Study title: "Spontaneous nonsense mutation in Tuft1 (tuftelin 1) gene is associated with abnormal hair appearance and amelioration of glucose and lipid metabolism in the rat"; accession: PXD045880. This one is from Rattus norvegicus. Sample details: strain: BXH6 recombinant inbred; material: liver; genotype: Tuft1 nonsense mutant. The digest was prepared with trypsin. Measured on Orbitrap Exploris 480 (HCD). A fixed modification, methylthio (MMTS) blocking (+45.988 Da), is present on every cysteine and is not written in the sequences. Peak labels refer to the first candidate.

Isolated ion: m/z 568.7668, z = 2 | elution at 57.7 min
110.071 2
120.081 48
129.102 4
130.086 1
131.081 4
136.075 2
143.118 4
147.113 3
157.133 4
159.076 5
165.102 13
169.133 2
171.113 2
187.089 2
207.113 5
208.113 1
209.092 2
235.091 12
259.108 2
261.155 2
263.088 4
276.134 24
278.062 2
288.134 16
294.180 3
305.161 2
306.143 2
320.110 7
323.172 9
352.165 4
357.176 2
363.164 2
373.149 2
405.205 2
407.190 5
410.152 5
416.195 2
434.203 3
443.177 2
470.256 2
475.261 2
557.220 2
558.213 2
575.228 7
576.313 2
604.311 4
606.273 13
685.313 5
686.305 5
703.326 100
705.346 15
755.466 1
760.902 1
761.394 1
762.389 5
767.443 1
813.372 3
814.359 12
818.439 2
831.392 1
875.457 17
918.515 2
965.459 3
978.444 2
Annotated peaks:
147.113 y1
261.155 y2
410.152 y3
606.273 y5
703.326 y6
352.165 y6²⁺
831.392 y7
416.195 y7²⁺
978.444 y8
159.076 b2
306.143 b3
434.203 b4
129.102 y1-H2O
130.086 y1-NH3
686.305 y6-NH3
814.359 y7-NH3
288.134 b3-H2O
131.081 a2
276.134 int. FQ
294.180 int. PPV
323.172 int. QPP
363.164 int. SFQ
443.177 int. PPVC
557.220 int. PPVCN
120.081 immonium F
First choice: ASFQPPVCNK (almost certain, 99%)
Modified residues: only the fixed ones | Calculated mass: 1135.5154 Da | Error: +3.2 ppm | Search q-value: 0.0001 | Taxon: Rattus norvegicus | Observed mass: 1135.519 Da